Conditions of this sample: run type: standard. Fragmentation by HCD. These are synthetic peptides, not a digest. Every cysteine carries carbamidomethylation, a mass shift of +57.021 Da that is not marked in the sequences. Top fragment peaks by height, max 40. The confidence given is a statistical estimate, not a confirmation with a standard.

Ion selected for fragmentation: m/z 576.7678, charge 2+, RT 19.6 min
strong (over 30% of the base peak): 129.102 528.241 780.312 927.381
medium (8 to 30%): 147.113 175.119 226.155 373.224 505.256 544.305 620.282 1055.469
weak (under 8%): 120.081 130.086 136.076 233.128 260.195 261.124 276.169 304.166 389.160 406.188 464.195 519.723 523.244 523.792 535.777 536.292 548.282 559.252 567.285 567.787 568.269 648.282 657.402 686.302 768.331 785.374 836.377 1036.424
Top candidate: PKFCDVCAR
Est. probability: 0.99
Calculated mass: 1151.5216 Da; Precursor error: -0.5 ppm; Share of listed intensity explained: 63%; Backbone bonds with an ion: 7 of 8
Assignments:
175.119 y1
406.188 y3
505.256 y4
620.282 y5
780.312 y6
927.381 y7
464.195 y7^2
1055.469 y8
528.241 y8^2
226.155 b2
373.224 b3
648.282 b5
389.160 y3-NH3
519.723 y8-NH3^2
276.169 internal-KF
120.081 imm F